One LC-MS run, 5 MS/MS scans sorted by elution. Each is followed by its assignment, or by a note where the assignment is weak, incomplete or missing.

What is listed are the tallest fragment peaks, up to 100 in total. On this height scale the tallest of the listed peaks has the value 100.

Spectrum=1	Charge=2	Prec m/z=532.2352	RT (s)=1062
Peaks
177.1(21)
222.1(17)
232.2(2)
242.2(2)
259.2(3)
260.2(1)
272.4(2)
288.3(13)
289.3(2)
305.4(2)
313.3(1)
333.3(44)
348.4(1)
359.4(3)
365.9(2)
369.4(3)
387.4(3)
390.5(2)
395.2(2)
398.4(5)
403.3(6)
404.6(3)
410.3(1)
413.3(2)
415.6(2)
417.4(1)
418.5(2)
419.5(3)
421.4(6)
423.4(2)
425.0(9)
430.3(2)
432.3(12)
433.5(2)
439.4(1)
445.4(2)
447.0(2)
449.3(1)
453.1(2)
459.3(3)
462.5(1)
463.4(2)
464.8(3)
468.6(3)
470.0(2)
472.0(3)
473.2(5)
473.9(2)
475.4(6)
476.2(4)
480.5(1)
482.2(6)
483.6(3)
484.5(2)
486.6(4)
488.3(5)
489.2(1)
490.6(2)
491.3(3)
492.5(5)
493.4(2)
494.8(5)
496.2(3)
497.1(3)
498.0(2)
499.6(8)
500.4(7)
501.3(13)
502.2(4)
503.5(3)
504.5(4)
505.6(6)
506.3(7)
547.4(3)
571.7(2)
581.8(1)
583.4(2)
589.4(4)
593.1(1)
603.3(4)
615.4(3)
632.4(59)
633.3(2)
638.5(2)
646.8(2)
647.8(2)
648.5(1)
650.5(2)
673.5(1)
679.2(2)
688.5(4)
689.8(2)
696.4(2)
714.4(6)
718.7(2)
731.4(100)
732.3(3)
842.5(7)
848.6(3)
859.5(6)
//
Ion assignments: 403.3 = y3, 632.4 = y5, 731.4 = y6, 859.5 = y7, 333.3 = b2, 432.3 = b3, 547.4 = b4, 714.4 = y6-NH3, 842.5 = y7-NH3, 177.1 = a1, 433.5 = b3 isotope, 633.3 = y5 isotope, 732.3 = y6 isotope
Ranked matches:
- [Carbamidomethyl]-FQVDNNNR - 90%
Calculated monoisotopic mass: 1062.4843 Da; Precursor mass error: -26.7 ppm; Cleavages seen: 5 of 7; Protein match: Alpha-2-macroglobulin (A2M, P01023); Residues the ladder does not order: N6-R8

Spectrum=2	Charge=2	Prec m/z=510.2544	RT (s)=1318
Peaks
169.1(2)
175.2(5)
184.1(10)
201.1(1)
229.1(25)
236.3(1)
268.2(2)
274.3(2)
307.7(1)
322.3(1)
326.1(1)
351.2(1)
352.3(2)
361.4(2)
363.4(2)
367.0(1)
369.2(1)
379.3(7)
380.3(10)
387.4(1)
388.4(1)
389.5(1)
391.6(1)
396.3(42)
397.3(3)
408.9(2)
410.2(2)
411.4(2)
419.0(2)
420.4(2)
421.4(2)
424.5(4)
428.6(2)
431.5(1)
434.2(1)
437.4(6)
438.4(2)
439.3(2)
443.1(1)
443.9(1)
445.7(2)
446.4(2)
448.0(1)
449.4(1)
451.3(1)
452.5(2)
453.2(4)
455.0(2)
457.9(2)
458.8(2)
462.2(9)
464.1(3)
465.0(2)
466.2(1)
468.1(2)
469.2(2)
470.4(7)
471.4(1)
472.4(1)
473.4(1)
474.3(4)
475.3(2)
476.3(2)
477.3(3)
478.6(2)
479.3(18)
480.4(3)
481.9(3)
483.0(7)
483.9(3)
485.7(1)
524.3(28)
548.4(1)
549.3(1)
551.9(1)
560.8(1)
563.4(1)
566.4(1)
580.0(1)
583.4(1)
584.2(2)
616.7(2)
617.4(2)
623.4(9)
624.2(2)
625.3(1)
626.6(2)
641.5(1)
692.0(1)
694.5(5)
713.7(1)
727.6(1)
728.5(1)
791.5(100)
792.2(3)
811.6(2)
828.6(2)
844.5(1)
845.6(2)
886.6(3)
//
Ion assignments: 175.2 = y1, 437.4 = y3, 524.3 = y4, 623.4 = y5, 694.5 = y6, 791.5 = y7, 396.3 = y7 2+, 229.1 = b2, 845.6 = b8, 379.3 = b4-H2O, 380.3 = b4-NH3, 479.3 = b5-NH3, 438.4 = y3 isotope, 480.4 = b5-NH3 isotope
Ranked matches:
- [Carbamidomethyl]-GNPAVSYVR - 60%

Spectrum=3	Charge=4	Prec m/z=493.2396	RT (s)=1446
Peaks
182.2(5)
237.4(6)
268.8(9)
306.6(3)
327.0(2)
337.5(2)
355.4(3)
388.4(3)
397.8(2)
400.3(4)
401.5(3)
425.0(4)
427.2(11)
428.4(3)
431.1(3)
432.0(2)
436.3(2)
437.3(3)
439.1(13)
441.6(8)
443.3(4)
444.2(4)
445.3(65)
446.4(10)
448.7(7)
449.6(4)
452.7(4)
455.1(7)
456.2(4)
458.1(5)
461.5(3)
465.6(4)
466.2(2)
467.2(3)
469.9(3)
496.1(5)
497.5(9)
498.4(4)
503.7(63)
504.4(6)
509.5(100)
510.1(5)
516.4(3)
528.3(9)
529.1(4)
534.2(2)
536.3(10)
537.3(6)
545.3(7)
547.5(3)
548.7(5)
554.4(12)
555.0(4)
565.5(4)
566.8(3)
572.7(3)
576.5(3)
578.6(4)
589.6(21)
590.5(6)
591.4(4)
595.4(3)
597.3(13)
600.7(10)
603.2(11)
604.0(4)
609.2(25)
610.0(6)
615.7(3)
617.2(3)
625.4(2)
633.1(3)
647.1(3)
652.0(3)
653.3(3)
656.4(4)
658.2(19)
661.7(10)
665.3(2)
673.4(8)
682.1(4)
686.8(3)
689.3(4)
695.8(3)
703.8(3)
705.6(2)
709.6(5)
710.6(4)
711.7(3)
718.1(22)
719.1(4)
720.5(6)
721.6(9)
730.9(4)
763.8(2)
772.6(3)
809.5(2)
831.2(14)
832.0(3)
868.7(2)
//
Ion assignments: 182.2 = y1, 536.3 = y4, 268.8 = y4 2+, 589.6 = y10 2+, 658.2 = y11 2+, 509.5 = y13 3+, 445.3 = b4, 656.4 = b6, 661.7 = b12 2+, 718.1 = b13 2+, 831.2 = b15 2+, 554.4 = b15 3+, 427.2 = b4-H2O, 439.1 = y3 or y11 3+, 597.3 = b10 2+ or b16 3+, 428.4 = b4-H2O isotope, 446.4 = b4 isotope
Ranked matches:
- [Carbamidomethyl]-SGKDPNHFRPAGLPEKY - 55%
- SGK[Carbamidomethyl]DPNHFRPAGLPEKY - 10%
- SGKD[Carbamidomethyl]PNHFRPAGLPEKY - 10%

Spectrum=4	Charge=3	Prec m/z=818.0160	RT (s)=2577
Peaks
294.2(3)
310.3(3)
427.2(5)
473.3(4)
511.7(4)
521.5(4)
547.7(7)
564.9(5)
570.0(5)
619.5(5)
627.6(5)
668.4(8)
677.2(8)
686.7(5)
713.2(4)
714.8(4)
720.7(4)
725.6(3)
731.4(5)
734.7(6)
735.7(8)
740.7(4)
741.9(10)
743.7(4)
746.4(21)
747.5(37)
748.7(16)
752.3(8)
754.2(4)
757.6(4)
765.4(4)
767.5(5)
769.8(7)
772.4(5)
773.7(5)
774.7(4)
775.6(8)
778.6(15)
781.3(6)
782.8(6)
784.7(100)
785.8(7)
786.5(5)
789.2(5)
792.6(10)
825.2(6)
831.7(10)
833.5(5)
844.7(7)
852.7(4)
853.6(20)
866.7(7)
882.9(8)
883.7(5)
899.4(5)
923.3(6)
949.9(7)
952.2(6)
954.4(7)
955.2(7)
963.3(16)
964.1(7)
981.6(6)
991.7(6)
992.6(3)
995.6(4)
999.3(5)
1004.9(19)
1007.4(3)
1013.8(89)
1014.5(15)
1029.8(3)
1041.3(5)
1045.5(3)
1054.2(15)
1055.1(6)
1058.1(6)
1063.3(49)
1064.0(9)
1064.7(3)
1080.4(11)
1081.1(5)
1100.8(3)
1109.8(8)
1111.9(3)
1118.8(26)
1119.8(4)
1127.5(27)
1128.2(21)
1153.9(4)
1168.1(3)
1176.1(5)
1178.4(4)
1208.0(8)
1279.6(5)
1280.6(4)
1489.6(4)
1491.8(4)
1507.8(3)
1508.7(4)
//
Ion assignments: none
Ranked matches: unassigned

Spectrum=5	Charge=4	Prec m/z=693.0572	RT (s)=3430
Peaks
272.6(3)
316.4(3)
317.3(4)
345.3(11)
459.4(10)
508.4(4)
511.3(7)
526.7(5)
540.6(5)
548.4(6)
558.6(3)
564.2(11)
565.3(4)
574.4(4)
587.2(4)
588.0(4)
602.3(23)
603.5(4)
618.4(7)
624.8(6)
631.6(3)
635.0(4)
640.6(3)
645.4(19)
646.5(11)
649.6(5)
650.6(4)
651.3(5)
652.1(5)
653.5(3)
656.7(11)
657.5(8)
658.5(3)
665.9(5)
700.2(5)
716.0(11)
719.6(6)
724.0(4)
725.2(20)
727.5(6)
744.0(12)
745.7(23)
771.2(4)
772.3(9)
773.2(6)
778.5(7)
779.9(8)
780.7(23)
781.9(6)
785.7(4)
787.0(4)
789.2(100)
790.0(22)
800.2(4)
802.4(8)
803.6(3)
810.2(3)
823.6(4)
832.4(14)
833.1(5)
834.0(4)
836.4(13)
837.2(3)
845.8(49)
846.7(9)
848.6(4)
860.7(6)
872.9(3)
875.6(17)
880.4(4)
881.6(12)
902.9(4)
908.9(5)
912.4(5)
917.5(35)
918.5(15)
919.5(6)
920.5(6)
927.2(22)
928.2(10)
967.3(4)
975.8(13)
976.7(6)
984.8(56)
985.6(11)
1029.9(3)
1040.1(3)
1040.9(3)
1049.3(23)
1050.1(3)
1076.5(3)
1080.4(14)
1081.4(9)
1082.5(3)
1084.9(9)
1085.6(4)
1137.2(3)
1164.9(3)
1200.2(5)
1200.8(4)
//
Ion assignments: none
Ranked matches: unidentified

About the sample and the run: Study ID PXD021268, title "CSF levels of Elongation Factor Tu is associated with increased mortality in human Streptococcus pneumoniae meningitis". The sample analysed here came from Homo sapiens. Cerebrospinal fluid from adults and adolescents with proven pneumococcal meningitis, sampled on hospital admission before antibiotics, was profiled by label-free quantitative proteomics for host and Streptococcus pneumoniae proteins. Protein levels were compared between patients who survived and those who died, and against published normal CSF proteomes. Sample conditions: material: cerebrospinal fluid; clinical group: pneumococcal meningitis; time: hospital admission, before antibiotics. Protease for the digest: trypsin. Instrument: LTQ Orbitrap (fragmentation by CID). Low-resolution MS/MS; allow 0.5 m/z on fragment masses.